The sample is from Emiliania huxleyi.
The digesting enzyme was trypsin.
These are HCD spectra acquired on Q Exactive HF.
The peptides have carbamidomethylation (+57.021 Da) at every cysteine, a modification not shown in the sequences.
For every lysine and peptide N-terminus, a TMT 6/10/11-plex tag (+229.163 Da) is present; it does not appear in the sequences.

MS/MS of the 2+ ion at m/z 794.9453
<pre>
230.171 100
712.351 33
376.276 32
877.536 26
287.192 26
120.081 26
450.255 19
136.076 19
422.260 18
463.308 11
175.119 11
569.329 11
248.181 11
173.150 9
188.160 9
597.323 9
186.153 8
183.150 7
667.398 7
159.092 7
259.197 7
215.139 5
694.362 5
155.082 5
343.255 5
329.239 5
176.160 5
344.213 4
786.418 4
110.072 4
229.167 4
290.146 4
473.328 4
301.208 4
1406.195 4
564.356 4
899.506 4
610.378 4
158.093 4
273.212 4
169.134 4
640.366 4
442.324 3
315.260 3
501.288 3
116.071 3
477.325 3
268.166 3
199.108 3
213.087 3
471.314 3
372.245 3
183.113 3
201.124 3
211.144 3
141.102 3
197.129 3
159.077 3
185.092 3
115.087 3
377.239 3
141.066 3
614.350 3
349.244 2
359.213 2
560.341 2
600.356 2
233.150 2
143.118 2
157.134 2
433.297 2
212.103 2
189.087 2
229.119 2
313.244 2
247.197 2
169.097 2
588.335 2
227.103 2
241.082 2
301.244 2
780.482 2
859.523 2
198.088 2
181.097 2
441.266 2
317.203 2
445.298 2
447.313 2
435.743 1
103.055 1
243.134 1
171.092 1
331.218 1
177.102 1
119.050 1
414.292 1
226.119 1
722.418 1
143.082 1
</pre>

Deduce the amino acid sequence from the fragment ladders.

Precursor: m/z 794.9453; charge: 2+; neutral mass: 1587.876 Da.

The y-ion series, read from the C-terminus, with a start of 19.018 (water plus a proton):
y1 376.276: +357.258 = K(+229.16)
y2 463.308: +87.032 = S
y3 610.378: +147.070 = F
y4 667.398: +57.020 = G
y5 780.482: +113.084 = L/I
y6 877.536: +97.054 = P
From the last y ion to the whole peptide (MH+): 711.35 = an open gap

b ions in order from the N-terminus, measured from a proton (1.007):
b1 287.192: +286.185 = G with the terminal +229.16
b2 450.255: +163.063 = Y
b3 597.323: +147.068 = F
b4 712.351: +115.028 = D

Assigned peptide GYFDPLGFSK, theoretical mass 1587.870 Da. Note that the steps do not separate L from I.

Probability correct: 99%
Peak identities: 120.081: F immonium; 136.076: Y immonium; 183.150: int PL-CO; 185.092: int DP-CO; 211.144: int PL; 213.087: int DP; 230.171: cleaved tag; 259.197: a1; 268.166: int PLG; 287.192: b1; 376.276: y1; 422.260: a2; 445.298: y2-H2O; 450.255: b2; 463.308: y2; 569.329: a3; 597.323: b3; 610.378: y3; 667.398: y4; 712.351: b4; 780.482: y5; 859.523: y6-H2O; 877.536: y6